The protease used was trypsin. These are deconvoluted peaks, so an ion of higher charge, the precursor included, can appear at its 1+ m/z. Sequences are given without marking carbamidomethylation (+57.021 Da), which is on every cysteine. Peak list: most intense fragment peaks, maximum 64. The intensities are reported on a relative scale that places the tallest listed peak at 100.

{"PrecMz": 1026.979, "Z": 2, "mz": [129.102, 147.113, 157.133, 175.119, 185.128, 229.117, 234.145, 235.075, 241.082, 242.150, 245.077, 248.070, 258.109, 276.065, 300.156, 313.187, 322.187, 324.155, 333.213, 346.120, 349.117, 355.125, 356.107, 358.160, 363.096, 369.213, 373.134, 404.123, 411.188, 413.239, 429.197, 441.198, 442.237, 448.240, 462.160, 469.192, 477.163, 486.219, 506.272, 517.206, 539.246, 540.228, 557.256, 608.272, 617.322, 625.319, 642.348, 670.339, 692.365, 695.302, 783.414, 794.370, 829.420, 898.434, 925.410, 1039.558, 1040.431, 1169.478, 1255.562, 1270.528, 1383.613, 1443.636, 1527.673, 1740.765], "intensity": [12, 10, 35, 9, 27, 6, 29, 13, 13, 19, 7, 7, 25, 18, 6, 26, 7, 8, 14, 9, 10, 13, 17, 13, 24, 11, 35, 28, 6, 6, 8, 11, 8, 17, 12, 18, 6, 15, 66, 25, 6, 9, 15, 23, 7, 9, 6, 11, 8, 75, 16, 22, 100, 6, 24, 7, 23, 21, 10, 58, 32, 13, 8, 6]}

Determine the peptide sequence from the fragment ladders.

The neutral mass calculated from the precursor m/z 1026.979 and charge 2+ is 2051.943 Da.

y series (read from the C-terminus; start 19.018, water plus a proton):
y1 147.113: +128.095 = K
y2 234.145: +87.032 = S
y3 333.213: +99.068 = V
y4 448.240: +115.027 = D
y5 608.272: +160.032 = C(+57.02)
y6 695.302: +87.030 = S
y7 794.370: +99.068 = V
y8 925.410: +131.040 = M
y9 1040.431: +115.021 = D
y10 1169.478: +129.047 = E
y11 1270.528: +101.050 = T
y12 1383.613: +113.085 = L/I
y? 1740.765: +357.152 = an unread stretch
What remains between the final y ion and the whole peptide (MH+)? 312.19 = possibly R + R

b fragments, read from the N-terminus, starting with one proton (1.007):
b2 185.128: +184.121 = tentatively A + L/I, order unknown
b3 313.187: +128.059 = Q
b5 557.256: +244.069 = tentatively D + E, or M(+15.99) + P, order unknown
b6 670.339: +113.083 = L/I

That gives [184.121 Da]Q[244.069 Da]LLTEDMVSCDVSK; these steps do not settle the rest. I and L are not distinguished.

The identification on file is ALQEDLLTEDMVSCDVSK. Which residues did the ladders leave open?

The gap of 184.121 is AL, calculated 184.121.
The gap of 244.069 is ED, calculated 244.070.
Its calculated mass is 2051.939 Da, and the precursor gives 2051.943.

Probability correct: 99%
Fragment assignments:
mz,ion
695.302,y6
1270.528,y11
373.134,int(QED)
157.133,a2
1383.613,y12
234.145,y2
185.128,b2
313.187,b3
258.109,int(QE)
925.410,y8
363.096,int(SCD)
608.272,y5
1040.431,y9
794.370,y7
1169.478,y10
242.150,int(LQ)
276.065,int(CD)
448.240,y4
557.256,b5
486.219,int(LQED)
333.213,y3
355.125,int(QED-H2O)
358.160,int(EDL)
129.102,y1-H2O
670.339,b6
147.113,y1
540.228,b5-NH3
245.077,int(ED)
248.070,int(SC)
539.246,b5-H2O
229.117,int(DL)
1740.765,y15
642.348,a6
477.163,int(TEDM)